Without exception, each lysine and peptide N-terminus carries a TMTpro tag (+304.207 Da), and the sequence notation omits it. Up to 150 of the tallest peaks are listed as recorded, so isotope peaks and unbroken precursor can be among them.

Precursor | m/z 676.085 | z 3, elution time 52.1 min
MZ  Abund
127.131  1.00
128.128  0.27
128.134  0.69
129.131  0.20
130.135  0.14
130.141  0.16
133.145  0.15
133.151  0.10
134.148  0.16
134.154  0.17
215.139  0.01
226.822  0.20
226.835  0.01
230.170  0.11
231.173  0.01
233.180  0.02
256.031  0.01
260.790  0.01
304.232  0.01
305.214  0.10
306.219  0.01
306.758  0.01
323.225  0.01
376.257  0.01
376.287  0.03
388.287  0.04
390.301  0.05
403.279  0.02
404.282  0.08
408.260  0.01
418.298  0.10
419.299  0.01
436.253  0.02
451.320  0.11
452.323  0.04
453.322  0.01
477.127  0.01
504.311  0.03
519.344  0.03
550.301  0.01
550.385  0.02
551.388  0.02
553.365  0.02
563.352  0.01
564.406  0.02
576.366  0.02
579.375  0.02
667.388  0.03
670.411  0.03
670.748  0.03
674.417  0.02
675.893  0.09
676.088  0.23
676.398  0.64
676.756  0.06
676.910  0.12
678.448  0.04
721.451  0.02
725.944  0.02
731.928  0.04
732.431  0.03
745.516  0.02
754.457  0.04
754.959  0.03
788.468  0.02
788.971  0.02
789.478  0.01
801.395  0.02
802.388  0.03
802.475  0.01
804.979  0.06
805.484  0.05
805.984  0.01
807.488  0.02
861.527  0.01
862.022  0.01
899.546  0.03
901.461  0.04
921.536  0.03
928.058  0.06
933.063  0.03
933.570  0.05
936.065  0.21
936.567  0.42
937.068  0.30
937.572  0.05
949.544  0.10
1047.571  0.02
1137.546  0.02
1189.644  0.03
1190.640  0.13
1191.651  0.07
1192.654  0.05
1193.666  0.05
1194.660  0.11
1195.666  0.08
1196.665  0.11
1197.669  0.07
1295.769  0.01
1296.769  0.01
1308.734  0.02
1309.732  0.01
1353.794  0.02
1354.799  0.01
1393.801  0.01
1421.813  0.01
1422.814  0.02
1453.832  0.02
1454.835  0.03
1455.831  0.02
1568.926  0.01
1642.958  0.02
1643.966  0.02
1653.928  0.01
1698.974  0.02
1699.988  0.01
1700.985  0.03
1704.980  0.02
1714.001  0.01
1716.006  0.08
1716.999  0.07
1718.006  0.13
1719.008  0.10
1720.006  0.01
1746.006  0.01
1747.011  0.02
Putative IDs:
* ITGPKNENIK (99%)
Modifications: only the fixed ones
Molecular formula: C72[13C]21H159N17[15N]6O25
Calculated mass: 2025.2404 Da
Bond coverage: 8 of 9
Precursor neutral mass: 2025.233 Da
Order taken from the database: P4-K5
Peak assignments:
m/z 127.131: reporter ion
m/z 128.128: reporter ion
m/z 128.134: reporter ion
m/z 129.131: reporter ion
m/z 130.135: reporter ion
m/z 130.141: reporter ion
m/z 133.145: reporter ion
m/z 133.151: reporter ion
m/z 134.148: reporter ion
m/z 134.154: reporter ion
m/z 305.214: cleaved tag
m/z 306.219: cleaved tag 13C
m/z 390.301: a1
m/z 418.298: b1
m/z 419.299: b1 13C
m/z 451.320: y1
m/z 452.323: y1 13C
m/z 453.322: y1 13C2
m/z 519.344: b2
m/z 553.365: b5^2
m/z 564.406: y2
m/z 576.366: b3
m/z 670.411: prec-NH3^3
m/z 670.748: prec-NH3^3 13C
m/z 676.088: prec^3
m/z 678.448: y3
m/z 725.944: y7^2
m/z 731.928: b8^2
m/z 732.431: b8^2 13C
m/z 754.457: y8^2
m/z 754.959: y8^2 13C
m/z 788.468: b9^2
m/z 788.971: b9^2 13C
m/z 789.478: y4-H2O
m/z 804.979: y9^2
m/z 805.484: y9^2 13C
m/z 805.984: y9^2 13C2
m/z 807.488: y4
m/z 921.536: y5

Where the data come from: The proteins were cleaved with trypsin. Recorded on Orbitrap Fusion Lumos.